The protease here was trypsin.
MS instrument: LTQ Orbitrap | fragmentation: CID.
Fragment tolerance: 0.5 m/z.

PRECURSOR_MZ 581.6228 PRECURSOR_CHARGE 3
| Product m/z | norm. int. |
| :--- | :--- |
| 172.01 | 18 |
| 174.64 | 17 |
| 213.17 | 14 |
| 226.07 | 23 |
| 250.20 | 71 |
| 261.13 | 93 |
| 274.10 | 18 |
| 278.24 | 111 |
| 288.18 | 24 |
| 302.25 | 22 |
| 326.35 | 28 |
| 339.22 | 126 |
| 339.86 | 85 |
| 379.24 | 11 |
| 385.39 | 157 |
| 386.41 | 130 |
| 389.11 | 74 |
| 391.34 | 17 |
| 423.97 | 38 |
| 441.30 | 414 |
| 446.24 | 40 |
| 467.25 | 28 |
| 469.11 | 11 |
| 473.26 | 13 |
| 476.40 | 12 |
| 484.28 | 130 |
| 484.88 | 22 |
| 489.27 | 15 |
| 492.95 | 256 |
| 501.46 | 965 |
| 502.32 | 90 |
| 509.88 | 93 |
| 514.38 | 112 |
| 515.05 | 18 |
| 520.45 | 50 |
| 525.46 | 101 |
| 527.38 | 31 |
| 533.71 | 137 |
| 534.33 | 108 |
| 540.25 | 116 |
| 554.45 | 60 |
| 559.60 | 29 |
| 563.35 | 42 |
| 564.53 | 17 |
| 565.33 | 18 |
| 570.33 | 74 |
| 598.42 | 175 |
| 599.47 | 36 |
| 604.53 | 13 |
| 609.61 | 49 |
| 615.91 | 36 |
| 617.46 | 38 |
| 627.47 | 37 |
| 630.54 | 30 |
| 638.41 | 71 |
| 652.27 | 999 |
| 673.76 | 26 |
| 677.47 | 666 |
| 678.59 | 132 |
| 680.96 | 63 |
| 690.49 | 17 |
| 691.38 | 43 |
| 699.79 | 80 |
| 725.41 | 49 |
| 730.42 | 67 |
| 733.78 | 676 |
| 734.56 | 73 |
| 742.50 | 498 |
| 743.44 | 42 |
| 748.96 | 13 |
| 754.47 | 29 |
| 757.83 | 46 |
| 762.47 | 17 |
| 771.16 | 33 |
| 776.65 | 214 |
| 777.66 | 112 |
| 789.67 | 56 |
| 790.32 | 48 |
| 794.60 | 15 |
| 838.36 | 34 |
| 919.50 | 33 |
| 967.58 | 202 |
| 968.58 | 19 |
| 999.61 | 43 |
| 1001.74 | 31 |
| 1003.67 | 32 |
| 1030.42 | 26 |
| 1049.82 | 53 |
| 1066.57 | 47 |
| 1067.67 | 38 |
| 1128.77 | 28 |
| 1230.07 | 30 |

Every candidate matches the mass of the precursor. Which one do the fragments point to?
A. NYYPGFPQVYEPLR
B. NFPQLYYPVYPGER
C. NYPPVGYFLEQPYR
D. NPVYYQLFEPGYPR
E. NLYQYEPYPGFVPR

A, sequence NYYPGFPQVYEPLR. Per candidate, the matched b and y ions number 17 for A, 1 for B, 5 for C, 2 for D and 4 for E.

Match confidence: near certain, 99%
Assigned peaks:
- y3, 385.39
- y4, 514.38
- y5, 677.47
- y5++, 339.22
- y8, 1001.74
- y8++, 501.46
- y11++, 652.27
- y12++, 733.78
- b2, 278.24
- b3, 441.30
- b6, 742.50
- b8, 967.58
- b8++, 484.28
- b9, 1066.57
- b9++, 533.71
- b2-NH3, 261.13
- b6-NH3, 725.41
- a2, 250.20
- y5 isotope, 678.59
- b6 isotope, 743.44
- b8 isotope, 968.58
- b9 isotope, 1067.67